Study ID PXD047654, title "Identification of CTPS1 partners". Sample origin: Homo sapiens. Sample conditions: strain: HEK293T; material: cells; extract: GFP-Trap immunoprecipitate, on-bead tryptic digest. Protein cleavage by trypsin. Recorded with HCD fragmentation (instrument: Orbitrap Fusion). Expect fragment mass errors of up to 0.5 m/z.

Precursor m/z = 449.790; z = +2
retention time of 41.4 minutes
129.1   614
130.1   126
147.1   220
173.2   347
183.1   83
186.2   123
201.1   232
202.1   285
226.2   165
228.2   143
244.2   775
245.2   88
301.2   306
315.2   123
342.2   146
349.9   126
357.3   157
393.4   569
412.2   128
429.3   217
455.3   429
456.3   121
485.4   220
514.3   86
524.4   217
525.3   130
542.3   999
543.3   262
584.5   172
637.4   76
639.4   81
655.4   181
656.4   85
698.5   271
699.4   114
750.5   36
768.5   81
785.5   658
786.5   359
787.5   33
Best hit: NKLVSLPK
Chance of being right: 99%
Close rivals: none found
Matched intensity: 45%; Bond coverage: 5 of 7; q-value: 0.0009; Order taken from the database: N1-K2, L3-V4
Ions assigned:
129.1   614 = y_1-H2O
130.1   126 = ?
147.1   220 = y_1
173.2   347 = ?
183.1   83 = ?
186.2   123 = ?
201.1   232 = ?
202.1   285 = ?
226.2   165 = y_2-H2O or b_2-NH3
228.2   143 = b_4++
244.2   775 = y_2
245.2   88 = ?
301.2   306 = ?
315.2   123 = ?
342.2   146 = ?
349.9   126 = ?
357.3   157 = y_3
393.4   569 = ?
412.2   128 = ?
429.3   217 = ?
455.3   429 = b_4
456.3   121 = b_4 13C
485.4   220 = ?
514.3   86 = a_5
524.4   217 = b_5-H2O
525.3   130 = ?
542.3   999 = b_5
543.3   262 = ?
584.5   172 = ?
637.4   76 = b_6-H2O
639.4   81 = y_6-NH3
655.4   181 = b_6
656.4   85 = y_6
698.5   271 = ?
699.4   114 = ?
750.5   36 = ?
768.5   81 = ?
785.5   658 = ?
786.5   359 = ?
787.5   33 = ?